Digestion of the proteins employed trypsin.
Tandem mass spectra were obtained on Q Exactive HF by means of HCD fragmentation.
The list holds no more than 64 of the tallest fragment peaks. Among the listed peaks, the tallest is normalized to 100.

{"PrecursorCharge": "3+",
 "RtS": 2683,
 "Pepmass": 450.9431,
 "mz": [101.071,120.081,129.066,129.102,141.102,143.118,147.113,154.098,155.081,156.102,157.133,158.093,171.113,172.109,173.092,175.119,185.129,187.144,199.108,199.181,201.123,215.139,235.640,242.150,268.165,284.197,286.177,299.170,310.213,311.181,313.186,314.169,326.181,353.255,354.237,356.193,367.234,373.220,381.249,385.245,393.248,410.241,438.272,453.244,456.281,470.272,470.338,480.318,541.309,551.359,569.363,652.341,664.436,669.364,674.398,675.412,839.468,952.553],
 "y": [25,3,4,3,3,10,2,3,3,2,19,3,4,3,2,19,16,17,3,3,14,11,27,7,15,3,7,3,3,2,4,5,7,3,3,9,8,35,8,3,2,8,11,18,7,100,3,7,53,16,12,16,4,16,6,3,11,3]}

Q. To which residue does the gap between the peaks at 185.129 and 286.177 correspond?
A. The match is threonine (T): gap 101.048, residue mass 101.048.

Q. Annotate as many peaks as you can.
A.
175.119	y1 +R
373.220	y3 +PT
470.272	y4 +P
235.640	y4^2
541.309	y5 +A
669.364	y6 +Q
839.468	y8 +GL
952.553	y9 +L
185.129	b2 +LA
286.177	b3 +T
569.363	b6 +LLG
158.093	y1-17
356.193	y3-17
453.244	y4-17
652.341	y6-17
326.181	y6-18^2
268.165	b3-18
381.249	b4-18
551.359	b6-18
664.436	b7-18
157.133	a2
143.118	int(LG-28)
155.081	int(AT-18)
171.113	int(LG)
173.092	int(AT)
187.144	int(TL-28)
199.108	int(PT)
215.139	int(TL)
242.150	int(LQ)
284.197	int(LLG)
299.170	int(GLQ)
313.186	int(LQA)
385.245	int(TLLG)
410.241	int(LQAP)
101.071	immonium Q

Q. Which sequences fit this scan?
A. LATLLGLQAPPTR (prob. 99%)

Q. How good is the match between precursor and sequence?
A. Calculated m/z 450.9416 implies an error of +3.2 ppm.

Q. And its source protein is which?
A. Eukaryotic translation initiation factor 3 subunit A (EIF3A, Q14152), residues 355 to 367.